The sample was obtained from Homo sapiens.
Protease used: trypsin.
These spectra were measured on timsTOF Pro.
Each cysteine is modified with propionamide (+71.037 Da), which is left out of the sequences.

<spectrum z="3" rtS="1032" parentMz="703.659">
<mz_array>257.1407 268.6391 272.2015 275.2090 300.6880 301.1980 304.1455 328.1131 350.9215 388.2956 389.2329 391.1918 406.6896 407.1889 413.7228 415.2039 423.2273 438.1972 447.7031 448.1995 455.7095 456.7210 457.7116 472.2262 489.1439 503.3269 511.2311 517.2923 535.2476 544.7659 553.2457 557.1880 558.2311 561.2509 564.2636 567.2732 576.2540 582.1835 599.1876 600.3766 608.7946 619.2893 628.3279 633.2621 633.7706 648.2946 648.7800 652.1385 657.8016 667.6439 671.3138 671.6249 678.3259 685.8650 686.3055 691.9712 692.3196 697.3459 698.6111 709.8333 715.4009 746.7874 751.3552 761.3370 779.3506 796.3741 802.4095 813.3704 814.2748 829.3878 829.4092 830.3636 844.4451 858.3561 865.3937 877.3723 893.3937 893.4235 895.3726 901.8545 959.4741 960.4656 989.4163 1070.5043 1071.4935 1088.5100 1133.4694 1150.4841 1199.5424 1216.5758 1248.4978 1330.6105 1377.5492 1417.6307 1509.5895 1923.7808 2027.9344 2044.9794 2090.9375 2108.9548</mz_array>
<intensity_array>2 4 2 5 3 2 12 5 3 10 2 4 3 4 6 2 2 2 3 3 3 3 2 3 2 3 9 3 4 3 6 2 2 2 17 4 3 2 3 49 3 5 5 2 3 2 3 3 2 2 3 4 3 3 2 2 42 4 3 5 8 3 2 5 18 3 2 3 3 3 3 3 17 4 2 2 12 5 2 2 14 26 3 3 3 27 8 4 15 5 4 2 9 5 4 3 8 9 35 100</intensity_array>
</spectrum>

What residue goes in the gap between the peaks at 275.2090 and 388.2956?
The observed gap, 113.0866, agrees with the residue mass of leucine or isoleucine (L/I), 113.0841.

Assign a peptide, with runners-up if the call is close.
1) M(ox)RPYQSNQEDEDPDIKK 0.99

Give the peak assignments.
parent+ 2108.9548 | y5+ 600.3766 | b5+ 692.3196 | y9+ 1088.5100 | b6+ 779.3506 | y7+ 844.4451 | b4+ 564.2636 | y10-NH3+ 1199.5424 | y8+ 959.4741 | b7+ 893.3937 | b2+ 304.1455 | y3+ 388.2956 | b8++ 511.2311 | b11-NH3+ 1377.5492 | y6+ 715.4009 | b9-NH3+ 1133.4694 | y7-H2O++ 413.7228 | y2+ 275.2090 | internal DPD 328.1131 | b6-H2O+ 761.3370 | y10+ 1216.5758 | y12+ 1417.6307 | b12+ 1509.5895 | b9+ 1150.4841 | b10-NH3+ 1248.4978 | y9-NH3+ 1071.4935 | y5++ 300.6880 | y9-H2O+ 1070.5043 | y9++ 544.7659 | y10++ 608.7946 | b12-NH3++ 746.7874 | y4+ 503.3269 | a6+ 751.3552 | b7-H2O++ 438.1972 | y11+ 1330.6105 | b10++ 633.2621